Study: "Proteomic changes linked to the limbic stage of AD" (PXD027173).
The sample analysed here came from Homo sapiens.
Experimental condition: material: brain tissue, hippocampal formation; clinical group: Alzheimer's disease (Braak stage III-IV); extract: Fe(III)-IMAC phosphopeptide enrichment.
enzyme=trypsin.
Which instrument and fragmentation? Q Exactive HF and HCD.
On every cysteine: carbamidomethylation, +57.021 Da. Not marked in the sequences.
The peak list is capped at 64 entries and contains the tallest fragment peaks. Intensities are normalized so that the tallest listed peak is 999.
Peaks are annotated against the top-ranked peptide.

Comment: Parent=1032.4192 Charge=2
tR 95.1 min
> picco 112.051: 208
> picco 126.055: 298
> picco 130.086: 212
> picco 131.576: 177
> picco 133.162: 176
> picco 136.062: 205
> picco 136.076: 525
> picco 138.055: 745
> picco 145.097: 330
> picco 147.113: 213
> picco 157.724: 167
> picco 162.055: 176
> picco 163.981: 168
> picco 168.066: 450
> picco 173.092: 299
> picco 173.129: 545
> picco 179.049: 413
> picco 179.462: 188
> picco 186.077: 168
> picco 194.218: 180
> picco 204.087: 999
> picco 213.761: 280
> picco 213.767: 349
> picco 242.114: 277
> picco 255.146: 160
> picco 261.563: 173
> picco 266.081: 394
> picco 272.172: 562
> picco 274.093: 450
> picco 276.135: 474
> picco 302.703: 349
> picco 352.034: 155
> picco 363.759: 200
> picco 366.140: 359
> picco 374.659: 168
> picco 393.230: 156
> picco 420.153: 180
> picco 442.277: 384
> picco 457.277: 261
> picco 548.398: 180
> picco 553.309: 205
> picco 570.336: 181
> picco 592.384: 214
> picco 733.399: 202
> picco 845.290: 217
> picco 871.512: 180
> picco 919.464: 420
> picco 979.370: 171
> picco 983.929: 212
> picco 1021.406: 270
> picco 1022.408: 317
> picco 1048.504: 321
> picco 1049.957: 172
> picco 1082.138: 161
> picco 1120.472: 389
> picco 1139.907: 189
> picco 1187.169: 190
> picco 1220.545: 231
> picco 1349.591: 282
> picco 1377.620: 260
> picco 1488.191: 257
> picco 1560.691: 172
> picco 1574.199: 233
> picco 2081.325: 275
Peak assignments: 276.14 (b2), 1120.47 (y9), 1022.41 (y8 isotope), 1021.41 (y8), 457.28 (y4), 845.29 (b6), 147.11 (y1), 130.09 (y1-NH3)
Possible sequences:
1. FQMT(ph)QEVVCDECPNVK (confidence 90%)
Modifications: phosphorylation on T4; Elemental formula: C82H131N22O32PS3; Share of listed intensity explained: 13%; Bonds covered: 6 of 15; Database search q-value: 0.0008; Protein's organism: Homo sapiens; Measured neutral mass: 2062.824 Da